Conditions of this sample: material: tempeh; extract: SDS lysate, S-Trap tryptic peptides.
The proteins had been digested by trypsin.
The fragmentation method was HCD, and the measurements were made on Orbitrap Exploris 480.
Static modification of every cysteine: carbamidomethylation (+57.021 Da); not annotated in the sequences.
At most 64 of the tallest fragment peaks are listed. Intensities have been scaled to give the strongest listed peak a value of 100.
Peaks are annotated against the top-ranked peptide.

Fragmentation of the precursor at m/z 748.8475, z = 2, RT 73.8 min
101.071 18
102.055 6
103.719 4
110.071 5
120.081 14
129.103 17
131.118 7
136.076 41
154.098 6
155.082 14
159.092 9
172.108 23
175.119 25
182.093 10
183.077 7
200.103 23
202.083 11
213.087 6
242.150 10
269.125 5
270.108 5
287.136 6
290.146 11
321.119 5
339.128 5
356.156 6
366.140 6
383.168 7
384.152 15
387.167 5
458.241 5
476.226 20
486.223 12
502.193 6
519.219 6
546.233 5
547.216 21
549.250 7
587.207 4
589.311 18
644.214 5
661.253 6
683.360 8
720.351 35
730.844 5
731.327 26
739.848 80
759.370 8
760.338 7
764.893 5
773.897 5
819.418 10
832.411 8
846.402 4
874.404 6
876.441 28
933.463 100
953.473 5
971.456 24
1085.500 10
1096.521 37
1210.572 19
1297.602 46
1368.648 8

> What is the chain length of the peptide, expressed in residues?
Residue count: 13.

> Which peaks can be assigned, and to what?
175.12 (y1 +R), 290.15 (y2 +D), 476.23 (y3 +W), 589.31 (y4 +L), 720.35 (y5 +M), 819.42 (y6 +V), 876.44 (y7 +G), 933.46 (y8 +G), 1096.52 (y9 +Y), 1210.57 (y10 +N), 1297.60 (y11 +S), 1368.65 (y12 +A), 200.10 (b2 +QA), 287.14 (b3 +S), 182.09 (b2-H2O), 183.08 (b2-NH3), 269.13 (b3-H2O), 270.11 (b3-NH3), 383.17 (b4-H2O), 384.15 (b4-NH3), 546.23 (b5-H2O), 547.22 (b5-NH3), 661.25 (b7-NH3), 101.07 (a1), 172.11 (a2), 739.85 (p-H2O++), 202.08 (int SN), 136.08 (immonium Y), 159.09 (immonium W)

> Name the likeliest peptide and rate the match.
QASNYGGVMLWDR
Confidence: highly likely, 90%

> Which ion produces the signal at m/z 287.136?
m/z 287.136 is labelled b3, which refers to the first 3 residues (QAS), charge 1+.